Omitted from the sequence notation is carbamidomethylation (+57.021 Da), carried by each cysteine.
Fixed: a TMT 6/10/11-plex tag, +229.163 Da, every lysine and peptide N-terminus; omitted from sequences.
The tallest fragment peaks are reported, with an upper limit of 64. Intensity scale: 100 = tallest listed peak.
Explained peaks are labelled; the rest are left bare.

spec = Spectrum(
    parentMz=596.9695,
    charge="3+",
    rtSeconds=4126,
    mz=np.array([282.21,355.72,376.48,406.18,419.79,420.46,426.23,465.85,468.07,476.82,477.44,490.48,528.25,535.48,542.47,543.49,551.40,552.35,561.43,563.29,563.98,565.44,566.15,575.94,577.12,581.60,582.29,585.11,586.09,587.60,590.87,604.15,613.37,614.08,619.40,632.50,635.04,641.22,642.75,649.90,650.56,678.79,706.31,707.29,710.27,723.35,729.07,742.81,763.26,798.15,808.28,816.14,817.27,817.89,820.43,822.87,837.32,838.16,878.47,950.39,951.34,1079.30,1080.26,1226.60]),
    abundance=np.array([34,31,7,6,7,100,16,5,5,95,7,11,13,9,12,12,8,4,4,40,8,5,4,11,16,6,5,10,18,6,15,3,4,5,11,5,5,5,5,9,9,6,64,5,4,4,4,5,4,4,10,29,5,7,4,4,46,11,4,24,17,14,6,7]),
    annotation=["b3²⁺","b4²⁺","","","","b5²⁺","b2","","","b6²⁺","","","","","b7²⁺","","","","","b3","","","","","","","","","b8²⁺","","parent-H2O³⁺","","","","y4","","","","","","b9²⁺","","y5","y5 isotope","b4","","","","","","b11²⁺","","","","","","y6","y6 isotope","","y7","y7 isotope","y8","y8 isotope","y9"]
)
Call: PVHFELMSEWER
Probability correct: 99%
Modifications: only the fixed ones
Molecular formula: C79[13C]4H122N19[15N]O22S
Explained intensity: 67%
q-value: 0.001
Order not fixed by the main ion series: P1-V2, W10-E11

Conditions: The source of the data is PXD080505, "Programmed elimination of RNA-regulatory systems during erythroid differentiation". Species in the dataset: Homo sapiens and Mus musculus. The sample: material: sorted blood reticulocytes; method: TMT multiplexed, SPS-MS3 with FAIMS; fraction: BPRP fraction 07. Enzyme: trypsin. Fragmentation | CID. Fragment tolerance: 0.5 m/z.